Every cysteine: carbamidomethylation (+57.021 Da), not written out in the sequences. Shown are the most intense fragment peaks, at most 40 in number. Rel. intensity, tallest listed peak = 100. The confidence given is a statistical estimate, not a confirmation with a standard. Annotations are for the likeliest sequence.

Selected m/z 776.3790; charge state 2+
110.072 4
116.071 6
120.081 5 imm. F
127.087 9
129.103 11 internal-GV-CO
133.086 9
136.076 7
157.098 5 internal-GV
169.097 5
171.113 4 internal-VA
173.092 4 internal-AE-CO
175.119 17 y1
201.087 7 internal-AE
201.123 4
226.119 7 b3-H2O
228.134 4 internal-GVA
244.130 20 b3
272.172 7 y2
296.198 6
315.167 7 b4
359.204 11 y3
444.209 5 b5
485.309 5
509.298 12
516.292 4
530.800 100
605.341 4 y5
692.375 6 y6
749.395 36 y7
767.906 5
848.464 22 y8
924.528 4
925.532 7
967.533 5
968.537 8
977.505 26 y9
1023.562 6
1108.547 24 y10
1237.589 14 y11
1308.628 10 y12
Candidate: SGVAEMEVGSFVSPR (0.99)
Mods: none; Precursor error: +2.3 ppm; Explained intensity: 56%; Observed mass: 1550.743 Da; Order taken from the database: S1-V3, F11-V12

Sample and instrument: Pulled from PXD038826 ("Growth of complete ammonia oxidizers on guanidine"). This sample is of Candidatus Nitrospira inopinata origin. The protease here was trypsin. Note that the data were acquired on Q Exactive HF with HCD fragmentation.